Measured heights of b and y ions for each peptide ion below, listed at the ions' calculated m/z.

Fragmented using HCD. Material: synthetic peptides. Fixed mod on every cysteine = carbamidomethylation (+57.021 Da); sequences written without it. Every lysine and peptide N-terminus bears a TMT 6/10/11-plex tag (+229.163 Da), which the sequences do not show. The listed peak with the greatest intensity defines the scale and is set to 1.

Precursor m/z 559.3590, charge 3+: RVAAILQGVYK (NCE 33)
193.64 [0.01] b1++
270.17 [0.07] y2++
278.69 [0.01] b3++
314.21 [0.07] b4++
319.71 [0.02] y3++
370.75 [0.26] b5++
376.28 [0.33] y1
412.25 [0.04] y5++
427.29 [0.46] b6++
468.79 [0.01] y6++
485.34 [0.01] b2
491.32 [0.76] b7++
519.83 [0.67] b8++
539.34 [1.00] y2
556.38 [0.03] b3
560.85 [0.02] y8++
569.37 [0.44] b9++
627.41 [0.06] b4
638.41 [0.17] y3
650.90 [0.06] b10++
695.43 [0.63] y4
740.50 [0.18] b5
823.49 [0.16] y5
853.58 [0.16] b6
936.57 [0.04] y6
981.64 [0.04] b7
1038.66 [0.07] b8
1137.73 [0.02] b9

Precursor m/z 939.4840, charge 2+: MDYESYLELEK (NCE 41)
361.21 [0.21] b1
376.28 [0.42] y1
476.24 [1.00] b2
505.32 [0.20] y2
618.40 [0.18] y3
639.30 [0.19] b3
747.45 [0.10] y4
768.34 [0.38] b4
855.38 [0.40] b5
860.53 [0.08] y5
1018.44 [0.23] b6
1023.59 [0.04] y6
1110.62 [0.04] y7
1131.52 [0.12] b7
1260.57 [0.15] b8
1373.65 [0.02] b9
1402.73 [0.01] y9
1517.76 [0.01] y10

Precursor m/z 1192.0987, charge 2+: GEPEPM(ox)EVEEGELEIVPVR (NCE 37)
175.12 [0.17] y1
287.19 [0.21] b1
371.24 [0.29] y3
416.23 [1.00] b2
470.31 [0.11] y4
513.29 [0.12] b3
583.39 [0.16] y5
642.33 [0.63] b4
712.44 [0.04] y6
739.38 [0.03] b5
825.52 [0.14] y7
954.56 [0.02] y8
1011.58 [0.17] y9
1015.46 [0.02] b7
1114.53 [0.02] b8
1140.63 [0.09] y10
1269.67 [0.08] y11
1368.74 [0.06] y12